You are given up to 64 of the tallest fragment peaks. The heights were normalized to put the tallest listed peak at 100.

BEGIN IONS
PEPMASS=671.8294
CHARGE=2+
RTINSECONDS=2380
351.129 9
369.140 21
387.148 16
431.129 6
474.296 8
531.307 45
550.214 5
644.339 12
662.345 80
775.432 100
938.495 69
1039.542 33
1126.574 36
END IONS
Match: ESSTYLMGWLR
Match confidence: very high
Chemical formula: C60H91N15O18S | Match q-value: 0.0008 | Cleavage: one end was not made by the enzyme
Annotation: 775.432 = y6 | 662.345 = y5 | 938.495 = y7 | 531.307 = y4 | 1126.574 = y9 | 1039.542 = y8 | 387.148 = b4-H2O | 550.214 = b5-H2O

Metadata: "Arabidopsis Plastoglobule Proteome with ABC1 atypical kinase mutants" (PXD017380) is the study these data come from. This sample is of Arabidopsis thaliana origin. The sample: strain: Col-0; time: 2.5 weeks growth; medium: soil, 16 hour photoperiod. Digestion protease: trypsin. Note that the instrument was Q Exactive.